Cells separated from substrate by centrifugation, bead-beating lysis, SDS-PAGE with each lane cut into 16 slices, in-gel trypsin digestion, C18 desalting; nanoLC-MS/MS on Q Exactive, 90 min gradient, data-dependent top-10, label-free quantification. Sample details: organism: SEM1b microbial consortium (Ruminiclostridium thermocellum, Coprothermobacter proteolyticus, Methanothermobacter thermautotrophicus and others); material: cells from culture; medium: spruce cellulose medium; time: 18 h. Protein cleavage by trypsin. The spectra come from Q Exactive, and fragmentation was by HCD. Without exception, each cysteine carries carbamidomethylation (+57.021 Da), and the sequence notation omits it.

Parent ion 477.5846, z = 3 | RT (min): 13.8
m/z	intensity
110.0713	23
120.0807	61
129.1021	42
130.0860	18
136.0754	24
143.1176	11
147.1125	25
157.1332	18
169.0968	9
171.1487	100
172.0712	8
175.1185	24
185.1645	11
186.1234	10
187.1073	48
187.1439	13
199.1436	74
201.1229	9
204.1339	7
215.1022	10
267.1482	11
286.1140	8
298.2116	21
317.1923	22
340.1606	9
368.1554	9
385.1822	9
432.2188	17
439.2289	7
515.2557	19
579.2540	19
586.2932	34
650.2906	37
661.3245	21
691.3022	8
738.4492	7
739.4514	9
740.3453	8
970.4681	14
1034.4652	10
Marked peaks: 175.1185 -> y1, 317.1923 -> y3, 432.2188 -> y4, 579.2540 -> y5, 650.2906 -> y6, 1034.4652 -> y11, 199.1436 -> b2, 298.2116 -> b3, 515.2557 -> y5-CH4SO, 586.2932 -> y6-CH4SO, 970.4681 -> y11-CH4SO, 171.1487 -> a2, 172.0712 -> int GGG, 286.1140 -> int GGGN
Peptide call: VVVVGGGNVAM(ox)DAAR [99%]
Modifications: oxidation on M11 | Precursor error: -1.9 ppm | Intensity explained: 48% | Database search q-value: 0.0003 | Protein match: NADH:ubiquinone oxidoreductase, NADH-binding (51 kD) subunit (Anamo_0025, I4BTU2) | Protein positions: 768-782 | Taxon: Acetomicrobium mobile | Residues whose order the peaks leave open: G5-V9